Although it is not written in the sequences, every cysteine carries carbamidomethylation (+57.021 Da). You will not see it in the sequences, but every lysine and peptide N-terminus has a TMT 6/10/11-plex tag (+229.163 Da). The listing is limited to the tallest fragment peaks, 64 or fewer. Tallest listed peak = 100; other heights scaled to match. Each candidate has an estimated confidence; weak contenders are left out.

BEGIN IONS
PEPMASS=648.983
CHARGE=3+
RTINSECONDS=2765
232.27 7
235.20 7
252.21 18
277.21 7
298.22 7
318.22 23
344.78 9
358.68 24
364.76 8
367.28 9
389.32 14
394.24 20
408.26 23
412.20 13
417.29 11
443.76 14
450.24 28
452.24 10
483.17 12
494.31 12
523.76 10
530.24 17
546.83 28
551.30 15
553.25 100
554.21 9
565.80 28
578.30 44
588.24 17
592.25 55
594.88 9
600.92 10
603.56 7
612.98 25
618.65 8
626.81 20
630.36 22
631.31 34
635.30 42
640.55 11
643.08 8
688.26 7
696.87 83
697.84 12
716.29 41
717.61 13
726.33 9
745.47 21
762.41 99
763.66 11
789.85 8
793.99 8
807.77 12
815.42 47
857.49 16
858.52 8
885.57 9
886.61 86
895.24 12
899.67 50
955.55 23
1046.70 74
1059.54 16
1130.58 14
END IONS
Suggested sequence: HADYVACHNPGYVGR, 0.99
Mods: only the fixed ones; Chemical formula: C82[13C]4H126N25[15N]O24S; Share of listed intensity explained: 60%
Fragment matches: 232.27 (y2); 494.31 (y4); 551.30 (y5); 762.41 (y7); 899.67 (y8); 450.24 (y8++); 1059.54 (y9); 530.24 (y9++); 1130.58 (y10); 565.80 (y10++); 696.87 (y12++); 789.85 (y14++); 367.28 (b1); 553.25 (b3); 277.21 (b3++); 716.29 (b4); 358.68 (b4++); 815.42 (b5); 408.26 (b5++); 443.76 (b6++); 1046.70 (b7); 523.76 (b7++); 592.25 (b8++); 726.33 (b11++); 807.77 (b12++); 857.49 (b13++); 630.36 (y6-H2O); 640.55 (b9-H2O++); 745.47 (y13-H2O++ or y7-NH3); 643.08 (prec-H2O+++); 554.21 (b3 isotope)

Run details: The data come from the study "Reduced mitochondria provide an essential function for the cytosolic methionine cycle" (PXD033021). The sample was prepared from Paratrimastix pyriformis. Conditions of this sample: material: cells; tmt channels: differential centrifugation subcellular fractions (LOPIT). Digested with trypsin. Measured on Orbitrap Fusion (CID). The fragment scans are low resolution (about ±0.5 m/z).